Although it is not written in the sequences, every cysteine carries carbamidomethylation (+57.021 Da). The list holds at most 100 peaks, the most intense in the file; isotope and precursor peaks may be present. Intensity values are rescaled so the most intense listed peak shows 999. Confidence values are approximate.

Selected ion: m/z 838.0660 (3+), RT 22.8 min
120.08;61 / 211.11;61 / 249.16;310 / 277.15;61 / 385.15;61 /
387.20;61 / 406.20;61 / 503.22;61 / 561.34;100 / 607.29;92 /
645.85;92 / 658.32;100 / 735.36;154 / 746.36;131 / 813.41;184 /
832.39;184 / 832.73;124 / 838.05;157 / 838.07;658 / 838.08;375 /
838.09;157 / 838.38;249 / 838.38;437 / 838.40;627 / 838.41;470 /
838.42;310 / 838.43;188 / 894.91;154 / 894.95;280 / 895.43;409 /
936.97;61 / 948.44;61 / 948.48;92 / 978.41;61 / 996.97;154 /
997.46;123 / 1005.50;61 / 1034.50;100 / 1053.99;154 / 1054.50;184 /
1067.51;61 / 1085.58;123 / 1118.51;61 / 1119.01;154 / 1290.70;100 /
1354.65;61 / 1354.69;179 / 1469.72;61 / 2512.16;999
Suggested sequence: LYENGFYGVDPATHLIDM[+15.9949]DAVR (strong)
Mods: oxidation on M18
Formula: C112H166N28O36S
Calculated mass: 2511.1740 Da
Precursor mass error: +0.9 ppm
Explained intensity: 27%
Bond coverage: 9 of 21
Neutral mass: 2511.176 Da
Stretches of unproven order: L1-Y2, G5-F6, G8-V9, P11-H14, L15-D17, M18-R22
Fragment ions: 120.08 is imm(F); 249.16 is a2; 277.15 is b2; 406.20 is b3; 607.29 is y5; 658.32 is y6-CH4SO; 735.36 is y13++; 813.41 is y15++; 832.39 is parent-NH3+++; 832.73 is parent-NH3+++ M+1; 894.95 is y16++; 948.48 is y8; 996.97 is y18++; 1053.99 is y19++; 1067.51 is y9-H2O; 1118.51 is y20++; 1119.01 is y20++ M+1; 1354.69 is y12; 1469.72 is y13

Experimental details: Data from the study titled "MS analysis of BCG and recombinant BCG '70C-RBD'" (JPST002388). The study checks expression of a recombinant fusion protein (MPB70 C-terminal region with the SARS-CoV-2 spike receptor-binding domain) in Mycobacterium bovis BCG. Culture filtrate and cell lysate of parental BCG and recombinant BCG 70C-RBD were separated by SDS-PAGE, and bands near 40 and 60 kDa were analysed by LC-MS/MS. Sauton medium cultures; culture filtrate and cell lysate separated by SDS-PAGE; 40 and 60 kDa bands excised, reduced, alkylated, in-gel trypsin digestion; nanoLC on TripleTOF 5600+ in data-dependent mode. The sample: organism: Mycobacterium bovis BCG; medium: Sauton medium; extract: SDS-PAGE gel band, in-gel trypsin digest. Protein cleavage by trypsin. These spectra were measured on TripleTOF 5600.